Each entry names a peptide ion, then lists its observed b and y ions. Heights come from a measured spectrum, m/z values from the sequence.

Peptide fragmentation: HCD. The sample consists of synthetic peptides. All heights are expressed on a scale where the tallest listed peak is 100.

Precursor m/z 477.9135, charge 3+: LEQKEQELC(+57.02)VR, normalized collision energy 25
175.119, 5 y1
217.613, 1 y3++
243.134, 44 b2
274.155, 4 y4++
274.187, 5 y2
314.669, 1 b5++
338.676, 1 y5++
371.193, 3 b3
378.698, 2 b6++
402.705, 1 y6++
434.218, 30 y3
443.219, 5 b7++
467.227, 1 y7++
499.287, 1 b4
499.761, 1 b8++
531.274, 26 y8++
547.302, 23 y4
595.303, 100 y9++
628.330, 2 b5
659.825, 83 y10++
676.345, 13 y5
756.389, 2 b6
804.403, 7 y6
885.431, 5 b7
933.446, 11 y7
998.515, 1 b8
1061.541, 2 y8

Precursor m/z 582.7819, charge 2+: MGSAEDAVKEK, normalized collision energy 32
147.113, 44 y1
189.069, 42 b2
276.101, 34 b3
276.155, 42 y2
347.138, 17 b4
404.250, 37 y3
445.235, 19 y8++
488.751, 37 y9++
517.262, 64 y10++
689.383, 52 y6
818.425, 75 y7
889.463, 55 y8
976.495, 60 y9
1018.451, 32 b10
1033.516, 100 y10

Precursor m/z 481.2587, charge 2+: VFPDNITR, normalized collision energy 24
175.119, 1 y1
247.144, 18 b2
276.167, 1 y2
358.190, 100 y6++
389.251, 1 y3
431.725, 12 y7++
503.294, 5 y4
618.321, 4 y5
715.373, 81 y6
862.442, 5 y7

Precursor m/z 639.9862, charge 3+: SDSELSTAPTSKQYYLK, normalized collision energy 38
147.113, 45 y1
203.066, 100 b2
260.197, 33 y2
290.098, 28 b3
419.141, 8 b4
423.260, 14 y3
515.782, 8 y8++
532.225, 2 b5
564.308, 67 y9++
586.324, 24 y4
599.827, 22 y10++
693.867, 8 y12++
714.382, 24 y5
750.409, 3 y13++
842.477, 11 y6
929.509, 31 y7
1030.557, 27 y8
1127.609, 79 y9
1198.647, 11 y10
1299.694, 4 y11
1386.726, 4 y12

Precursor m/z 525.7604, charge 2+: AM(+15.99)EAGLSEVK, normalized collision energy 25
147.113, 7 y1
219.080, 40 b2
246.181, 10 y2
348.122, 20 b3
375.224, 2 y3
416.724, 1 y8++
419.159, 10 b4
462.256, 12 y4
476.181, 2 b5
490.242, 26 y9++
575.340, 4 y5
589.265, 4 b6
632.361, 35 y6
676.297, 1 b7
703.398, 35 y7
805.340, 2 b8
832.441, 100 y8
904.408, 2 b9
979.477, 1 y9

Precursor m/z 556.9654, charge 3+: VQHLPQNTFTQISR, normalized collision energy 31
175.119, 5 y1
228.134, 8 b2
252.150, 2 y4++
262.151, 13 y2
288.169, 1 b5++
302.674, 4 y5++
352.198, 7 b6++
365.193, 25 b3
375.235, 22 y3
409.219, 6 b7++
459.743, 11 b8++
478.277, 31 b4
503.294, 33 y4
575.330, 1 b5
596.309, 2 y10++
604.341, 100 y5
703.389, 9 b6
704.373, 8 b12++
721.381, 1 y12++
751.410, 59 y6
817.432, 7 b7
852.457, 17 y7
918.479, 7 b8
966.500, 14 y8
1191.612, 2 y10

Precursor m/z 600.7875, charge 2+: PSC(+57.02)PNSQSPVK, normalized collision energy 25
147.113, 8 y1
185.092, 18 b2
246.181, 1 y2
343.234, 11 y3
345.123, 41 b3
428.730, 5 y8++
430.266, 10 y4
442.175, 1 b4
508.745, 69 y9++
552.261, 5 y10++
556.218, 3 b5
558.325, 3 y5
643.250, 1 b6
645.357, 6 y6
759.400, 4 y7
771.309, 4 b7
856.452, 100 y8
858.341, 4 b8
1016.483, 25 y9
1054.462, 5 b10
1103.515, 22 y10

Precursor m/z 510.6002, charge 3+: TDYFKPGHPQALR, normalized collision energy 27
175.119, 18 y1
217.082, 37 b2
288.203, 6 y2
292.679, 100 y5++
359.240, 7 y3
361.209, 6 y6++
380.145, 21 b3
389.720, 2 y7++
438.246, 72 y8++
473.725, 7 b8++
487.299, 9 y4
502.293, 54 y9++
522.251, 1 b9++
527.214, 2 b4
575.828, 41 y10++
584.352, 46 y5
621.799, 2 b11++
655.309, 1 b5
657.359, 52 y11++
678.341, 2 b12++
714.873, 17 y12++
778.432, 3 y7
809.383, 1 b7
875.485, 28 y8
946.442, 19 b8

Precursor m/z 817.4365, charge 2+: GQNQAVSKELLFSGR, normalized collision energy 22
175.119, 8 y1
186.087, 14 b2
232.140, 9 y2
319.172, 33 y3
428.189, 14 b4
466.241, 29 y4
499.226, 32 b5
579.325, 17 y5
598.294, 34 b6
667.875, 16 y12++
685.326, 19 b7
692.409, 22 y6
724.896, 96 y13++
813.421, 11 b8
821.452, 35 y7
942.464, 13 b9
949.547, 31 y8
1036.579, 100 y9
1055.548, 12 b10
1135.647, 54 y10
1168.632, 16 b11
1206.684, 54 y11
1315.700, 9 b12

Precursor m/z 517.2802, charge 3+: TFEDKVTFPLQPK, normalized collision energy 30
147.113, 6 y1
244.166, 42 y2
249.123, 28 b2
291.684, 44 y5++
365.218, 5 y6++
372.224, 12 y3
378.166, 3 b3
411.206, 1 b7++
485.308, 10 y4
493.193, 2 b4
529.324, 5 y9++
582.361, 100 y5
586.837, 7 y10++
621.288, 4 b5
651.359, 25 y11++
720.356, 16 b6
724.893, 15 y12++
729.429, 21 y6
821.404, 16 b7
830.477, 34 y7
929.545, 15 y8
968.472, 4 b8

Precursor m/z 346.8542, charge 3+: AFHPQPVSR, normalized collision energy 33
175.119, 100 y1
227.116, 7 b4++
229.640, 10 y4++
262.151, 82 y2
356.172, 57 b3
361.219, 43 y3
453.224, 8 b4
458.272, 85 y4
581.283, 14 b5
586.331, 4 y5
683.383, 54 y6

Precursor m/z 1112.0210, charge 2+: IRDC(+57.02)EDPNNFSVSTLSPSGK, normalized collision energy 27
204.134, 5 y2
385.219, 5 b3
388.219, 57 y4
475.251, 26 y5
588.335, 5 y6
674.293, 4 b5
776.415, 23 y8
789.320, 100 b6
875.483, 5 y9
918.415, 5 b16++
962.515, 6 y10
1109.584, 5 y11
1114.458, 5 b9
1434.722, 48 y14
1447.627, 8 b12
1748.791, 10 b15
1835.823, 11 b16

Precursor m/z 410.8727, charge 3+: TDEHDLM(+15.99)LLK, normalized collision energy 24
147.113, 20 y1
217.082, 11 b2
260.197, 10 y2
299.609, 4 b5++
373.281, 8 y3
429.669, 4 b7++
443.247, 26 y7++
507.768, 21 y8++
520.316, 8 y4
565.282, 100 y9++
598.210, 6 b5
633.400, 4 y5
711.294, 4 b6
748.427, 10 y6
858.330, 8 b7